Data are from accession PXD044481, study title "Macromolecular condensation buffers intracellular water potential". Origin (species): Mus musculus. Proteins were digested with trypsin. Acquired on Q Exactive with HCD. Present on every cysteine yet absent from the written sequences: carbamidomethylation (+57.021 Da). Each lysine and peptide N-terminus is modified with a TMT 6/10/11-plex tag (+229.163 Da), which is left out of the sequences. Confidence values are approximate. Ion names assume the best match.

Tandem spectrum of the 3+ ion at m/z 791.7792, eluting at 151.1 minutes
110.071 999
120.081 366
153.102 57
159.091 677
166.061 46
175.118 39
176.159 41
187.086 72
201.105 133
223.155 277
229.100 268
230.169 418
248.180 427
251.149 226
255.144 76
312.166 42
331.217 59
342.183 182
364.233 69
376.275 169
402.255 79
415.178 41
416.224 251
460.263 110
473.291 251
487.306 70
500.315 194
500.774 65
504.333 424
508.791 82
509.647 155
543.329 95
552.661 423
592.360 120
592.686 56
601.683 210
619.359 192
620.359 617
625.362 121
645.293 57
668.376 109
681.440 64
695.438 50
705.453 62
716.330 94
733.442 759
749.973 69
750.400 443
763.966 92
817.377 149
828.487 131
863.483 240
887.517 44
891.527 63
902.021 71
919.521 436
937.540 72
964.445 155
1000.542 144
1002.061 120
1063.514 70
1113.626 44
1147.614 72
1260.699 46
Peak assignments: 376.275 is y1; 504.333 is y2; 619.359 is y3; 750.400 is y4; 863.483 is y5; 1000.542 is y6; 500.774 is y6^2; 1113.626 is y7; 331.217 is b1; 402.255 is b2; 473.291 is b3; 620.359 is b4; 733.442 is b5; 919.521 is b6; 1147.614 is b8; 1260.699 is b9; 487.306 is y2-NH3; 592.360 is a4; 891.527 is a6; 201.105 is internal-PM-CO; 223.155 is internal-IH-CO; 229.100 is internal-PM; 251.149 is internal-IH; 342.183 is internal-PML; 364.233 is internal-LIH; 415.178 is internal-WPM; 110.071 is imm H; 120.081 is imm F; 159.091 is imm W; 230.169 is whole tag
Call: TAAFIWPMLIHIMDQK
How sure: confident
Modified residues: only the fixed ones; Elemental formula: C106[13C]8H179N23[15N]2O25S2; Calculated mass: 2372.3154 Da; Share of listed intensity explained: 67%; Bond coverage: 14 of 15; From protein: ATP-dependent RNA helicase DDX42 (Ddx42, Q810A7); Protein positions: 304-319; Measured neutral mass: 2372.316 Da